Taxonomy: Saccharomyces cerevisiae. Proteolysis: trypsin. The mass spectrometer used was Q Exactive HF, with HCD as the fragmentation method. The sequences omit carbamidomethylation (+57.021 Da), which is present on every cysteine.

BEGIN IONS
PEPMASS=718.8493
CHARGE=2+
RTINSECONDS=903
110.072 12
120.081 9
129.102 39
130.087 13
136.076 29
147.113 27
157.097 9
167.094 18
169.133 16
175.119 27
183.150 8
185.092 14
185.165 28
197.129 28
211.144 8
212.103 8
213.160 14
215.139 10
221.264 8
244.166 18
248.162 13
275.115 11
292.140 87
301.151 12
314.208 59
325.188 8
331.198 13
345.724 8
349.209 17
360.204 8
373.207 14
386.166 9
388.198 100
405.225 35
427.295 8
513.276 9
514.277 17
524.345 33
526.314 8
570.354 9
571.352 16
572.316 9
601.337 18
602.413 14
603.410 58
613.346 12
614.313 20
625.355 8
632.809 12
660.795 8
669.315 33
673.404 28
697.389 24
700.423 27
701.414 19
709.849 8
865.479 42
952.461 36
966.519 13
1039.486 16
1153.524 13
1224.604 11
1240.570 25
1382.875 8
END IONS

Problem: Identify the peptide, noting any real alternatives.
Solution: VPSNSPDDYITTK
ID confidence: 0.99

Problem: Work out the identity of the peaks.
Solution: 147.113 -> y1+; 248.162 -> y2+; 349.209 -> y3+; 625.355 -> y5+; 952.461 -> y8+; 1039.486 -> y9+; 1153.524 -> y10+; 1240.570 -> y11+; 669.315 -> y12++; 197.129 -> b2+; 129.102 -> y1-H2O+; 130.087 -> y1-NH3+; 331.198 -> y3-H2O+; 660.795 -> y12-NH3++; 169.133 -> a2+; 709.849 -> precursor-H2O++; 386.166 -> PSNS internal; 136.076 -> imm. Y

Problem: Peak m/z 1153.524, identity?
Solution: mz=1153.524; ion=y10+; description=the last 10 residues (NSPDDYITTK), charge 1+

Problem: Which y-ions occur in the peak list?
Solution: y1, y2, y3, y5, y8, y9, y10, y11 and y12.

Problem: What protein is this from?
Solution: Leucine--tRNA ligase, cytoplasmic (CDC60, P26637), residues 412 to 424.

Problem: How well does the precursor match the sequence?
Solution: Expected m/z 718.8488; deviation +0.7 ppm.